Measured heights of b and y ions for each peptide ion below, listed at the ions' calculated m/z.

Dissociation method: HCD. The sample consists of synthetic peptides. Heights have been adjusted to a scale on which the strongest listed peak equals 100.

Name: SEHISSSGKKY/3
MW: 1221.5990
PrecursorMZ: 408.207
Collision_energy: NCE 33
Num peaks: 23
182.081 19 y1
217.082 20 b2
248.150 12 y4(2+)
277.632 5 b5(2+)
291.666 21 y5(2+)
310.176 61 y2
335.182 11 y6(2+)
354.141 100 b3
378.698 16 y7(2+)
435.240 16 y8(2+)
438.271 10 y3
467.225 31 b4
495.293 32 y4
503.769 34 y9(2+)
521.270 6 b10(2+)
554.257 22 b5
568.291 4 y10(2+)
582.325 34 y5
641.289 6 b6
669.357 22 y6
756.389 47 y7
869.473 10 y8
913.437 1 b9

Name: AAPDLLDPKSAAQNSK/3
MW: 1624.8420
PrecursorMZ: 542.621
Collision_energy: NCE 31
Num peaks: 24
143.081 9 b2
147.113 6 y1
234.145 2 y2
240.134 1 b3
348.188 3 y3
355.161 1 b4
417.227 7 y8(2+)
465.754 100 y9(2+)
468.245 1 b5
476.246 2 y4
523.267 2 y10(2+)
547.283 5 y5
579.809 3 y11(2+)
581.329 1 b6
618.321 5 y6
636.351 8 y12(2+)
693.865 11 y13(2+)
696.356 1 b7
705.353 31 y7
742.391 22 y14(2+)
833.448 4 y8
930.500 14 y9
1045.527 3 y10
1158.611 1 y11

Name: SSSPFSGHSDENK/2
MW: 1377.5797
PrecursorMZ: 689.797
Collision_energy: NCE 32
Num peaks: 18
147.113 6 y1
175.071 8 b2
261.156 22 y2
390.198 8 y3
505.225 4 y4
510.723 11 y9(2+)
559.249 100 y10(2+)
592.257 16 y5
602.765 38 y11(2+)
729.316 12 y6
786.338 20 y7
787.337 6 b8
873.370 53 y8
874.369 12 b9
989.396 8 b10
1020.438 24 y9
1117.491 43 y10
1204.523 6 y11